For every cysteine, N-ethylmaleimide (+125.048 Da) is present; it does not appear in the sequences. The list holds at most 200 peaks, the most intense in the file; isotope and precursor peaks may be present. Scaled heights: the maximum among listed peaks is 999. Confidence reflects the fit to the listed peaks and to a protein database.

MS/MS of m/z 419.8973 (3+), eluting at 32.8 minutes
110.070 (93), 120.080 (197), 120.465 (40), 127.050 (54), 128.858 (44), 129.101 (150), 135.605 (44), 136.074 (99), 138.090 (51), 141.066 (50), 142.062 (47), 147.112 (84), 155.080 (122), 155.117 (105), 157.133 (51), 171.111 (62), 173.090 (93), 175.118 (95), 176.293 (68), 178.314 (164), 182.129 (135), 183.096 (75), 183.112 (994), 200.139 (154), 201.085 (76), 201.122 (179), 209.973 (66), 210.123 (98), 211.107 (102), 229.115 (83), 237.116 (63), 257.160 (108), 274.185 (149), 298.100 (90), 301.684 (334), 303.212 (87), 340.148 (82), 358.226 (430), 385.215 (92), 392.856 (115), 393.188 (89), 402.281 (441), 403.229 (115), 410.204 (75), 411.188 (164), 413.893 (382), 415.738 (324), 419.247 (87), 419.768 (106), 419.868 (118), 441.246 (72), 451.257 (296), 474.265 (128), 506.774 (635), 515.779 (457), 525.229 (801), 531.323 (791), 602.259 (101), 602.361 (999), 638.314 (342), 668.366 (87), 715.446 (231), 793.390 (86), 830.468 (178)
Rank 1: QVEADLAEVRK
Reliability: 99%
Chemical formula: C53H92N16O19
Explained intensity: 67%
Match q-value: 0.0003
Observed mass: 1256.670 Da
Stretches of unproven order: Q1-V2
Ion assignments:
- 602.361: y5
- 525.229: b5-H2O
- 531.323: y4
- 506.774: y9-H2O^2+
- 515.779: y9^2+
- 402.281: y3
- 358.226: y6^2+
- 413.893: precursor-H2O^3+
- 638.314: b6-H2O
- 301.684: y5^2+
- 415.738: y7^2+
- 451.257: y8^2+
- 715.446: y6
- 201.122: int(VE-CO)
- 830.468: y7
- 411.188: b4-NH3
- 200.139: a2
- 129.101: y1-H2O
- 257.160: y4-H2O^2+
- 211.107: b2-NH3
- 210.123: b2-H2O
- 173.090: int(EA-CO)
- 385.215: int(EVR)
- 303.212: y2
- 147.112: y1
- 229.115: int(VE)
- 340.148: b3-NH3
- 201.085: int(EA)
- 410.204: b4-H2O

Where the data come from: Species in the dataset: Yarrowia lipolytica and Rhodotorula toruloides. The proteins had been digested by trypsin. Fragmentation by HCD.